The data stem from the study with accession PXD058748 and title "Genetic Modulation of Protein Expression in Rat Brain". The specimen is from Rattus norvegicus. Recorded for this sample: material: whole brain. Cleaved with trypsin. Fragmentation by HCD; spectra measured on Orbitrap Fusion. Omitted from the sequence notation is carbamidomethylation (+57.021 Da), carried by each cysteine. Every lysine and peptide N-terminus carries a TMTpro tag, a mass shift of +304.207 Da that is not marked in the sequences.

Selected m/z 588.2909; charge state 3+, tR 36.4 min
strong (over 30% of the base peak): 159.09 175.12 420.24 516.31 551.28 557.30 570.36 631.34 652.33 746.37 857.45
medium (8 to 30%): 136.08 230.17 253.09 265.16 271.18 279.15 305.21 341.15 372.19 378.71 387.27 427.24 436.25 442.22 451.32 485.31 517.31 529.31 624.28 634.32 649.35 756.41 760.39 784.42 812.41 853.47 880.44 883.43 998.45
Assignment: MDTIDHDDEVIR
Confidence: 99%
Alternative assignments: none
PTMs: only the fixed ones
Formula: C67[13C]7H120N18[15N]2O27S
Monoisotopic mass: 1761.8528 Da
Precursor mass error: -1.1 ppm
Explained intensity: 40%
Backbone bonds with an ion: 10 of 11
Species: Rattus norvegicus
Observed mass: 1761.851 Da
Peak identities: 175.12 (y1), 271.18 (y2-NH3), 305.21 (intact tag), 387.27 (y3), 436.25 (b1), 442.22 (y7(2+)), 516.31 (y4), 551.28 (b2), 624.28 (b8(2+)), 631.34 (y5), 634.32 (b3-H2O), 652.33 (b3), 746.37 (y6), 880.44 (b5), 883.43 (y7), 998.45 (y8)